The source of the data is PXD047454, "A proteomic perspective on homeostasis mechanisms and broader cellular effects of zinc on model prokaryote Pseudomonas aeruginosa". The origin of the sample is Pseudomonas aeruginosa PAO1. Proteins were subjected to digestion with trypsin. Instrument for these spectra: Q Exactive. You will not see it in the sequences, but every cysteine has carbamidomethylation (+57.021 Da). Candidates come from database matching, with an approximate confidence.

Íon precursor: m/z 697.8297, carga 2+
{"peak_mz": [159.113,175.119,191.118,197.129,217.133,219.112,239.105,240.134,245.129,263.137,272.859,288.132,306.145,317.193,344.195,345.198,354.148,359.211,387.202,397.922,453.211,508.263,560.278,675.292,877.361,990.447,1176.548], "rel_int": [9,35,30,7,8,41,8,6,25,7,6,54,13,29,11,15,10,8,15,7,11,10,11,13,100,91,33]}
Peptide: FASVISDDQDAAR - 0.99
Intensity explained: 74%; Backbone bonds with an ion: 7 of 12; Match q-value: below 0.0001; Protein match: Fructose transport system repressor FruR (fruR, Q9HY54); Measured neutral mass: 1393.645 Da; Stretches of unproven order: F1-A2, S6-D8, Q9-D10
Fragment matches:
175.119 y1
317.193 y3
560.278 y5
877.361 y8
990.447 y9
1176.548 y11
219.112 b2
306.145 b3
288.132 b3-H2O
387.202 b4-H2O
191.118 a2